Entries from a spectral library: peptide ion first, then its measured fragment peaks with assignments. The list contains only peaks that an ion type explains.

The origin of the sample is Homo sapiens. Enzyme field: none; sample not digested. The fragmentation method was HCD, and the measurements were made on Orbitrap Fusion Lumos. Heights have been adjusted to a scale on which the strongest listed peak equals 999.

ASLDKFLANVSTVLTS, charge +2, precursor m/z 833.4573
120.081 = 542 = F immonium
159.076 = 148 = b2
185.129 = 85 = int. LA
185.165 = 65 = int. VL-CO
187.144 = 179 = int. LT-CO
189.087 = 83 = y2-H2O
207.097 = 329 = y2
213.159 = 65 = int. VL
215.139 = 332 = int. LT
244.129 = 66 = int. DK
254.149 = 82 = b3-H2O
302.171 = 207 = y3-H2O
314.207 = 82 = int. TVL
387.189 = 119 = b4
401.240 = 156 = y4-H2O
480.760 = 452 = b9 2+
515.282 = 67 = b5
530.296 = 547 = b10 2+
564.807 = 84 = b11-H2O 2+
573.808 = 114 = b11 2+
615.328 = 139 = b12-H2O 2+
615.831 = 169 = b12-H2O 2+ 13C
662.350 = 197 = b6
664.864 = 77 = b13-H2O 2+
747.442 = 67 = a7
775.435 = 354 = b7
846.474 = 315 = b8
943.486 = 221 = b9-NH3
960.514 = 999 = b9
987.533 = 146 = y10-NH3
1059.586 = 421 = b10
1134.602 = 188 = y11-NH3
1229.653 = 454 = b12-H2O
1247.663 = 194 = b12
1329.705 = 79 = b13-NH3
1346.725 = 89 = b13
Probability correct: 0.99